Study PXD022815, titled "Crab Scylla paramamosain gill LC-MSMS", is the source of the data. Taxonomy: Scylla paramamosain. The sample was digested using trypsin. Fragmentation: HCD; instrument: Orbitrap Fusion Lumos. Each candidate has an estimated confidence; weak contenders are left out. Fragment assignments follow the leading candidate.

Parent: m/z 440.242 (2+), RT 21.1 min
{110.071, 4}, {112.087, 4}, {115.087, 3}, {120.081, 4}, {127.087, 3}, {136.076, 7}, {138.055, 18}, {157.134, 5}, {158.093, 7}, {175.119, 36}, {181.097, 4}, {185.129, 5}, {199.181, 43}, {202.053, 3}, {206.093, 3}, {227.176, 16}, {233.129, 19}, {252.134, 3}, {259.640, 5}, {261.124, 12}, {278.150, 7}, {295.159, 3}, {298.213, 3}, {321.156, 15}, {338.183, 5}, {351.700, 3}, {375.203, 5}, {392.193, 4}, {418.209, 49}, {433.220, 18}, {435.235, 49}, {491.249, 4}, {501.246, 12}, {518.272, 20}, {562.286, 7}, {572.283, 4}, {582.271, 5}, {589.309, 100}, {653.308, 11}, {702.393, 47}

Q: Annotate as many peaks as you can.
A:
- 175.119: y1+
- 338.183: y2+
- 435.235: y3+
- 582.271: y4+
- 653.308: y5+
- 227.176: b2+
- 298.213: b3+
- 158.093: y1-NH3+
- 321.156: y2-NH3+
- 418.209: y3-NH3+
- 518.272: y4-CH4SO+
- 589.309: y5-CH4SO+
- 702.393: y6-CH4SO+
- 199.181: a2+
- 157.134: internal LA-CO
- 185.129: internal LA
- 233.129: internal PY-CO
- 261.124: internal PY
- 112.087: imm R-NH3
- 136.076: imm Y

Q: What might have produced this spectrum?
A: ILAM(+15.99)PYR [99%]

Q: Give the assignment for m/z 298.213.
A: m/z 298.213 is labelled b3+, which refers to the first 3 residues (ILA), charge 1+.

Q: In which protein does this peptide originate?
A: Cryptocyanin (O3P69_003807, A0AAW0UFM7), residues 522 to 528 (shared; other genes: 7).

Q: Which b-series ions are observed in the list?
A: b2 and b3.

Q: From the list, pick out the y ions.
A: y1, y2, y3, y4 and y5.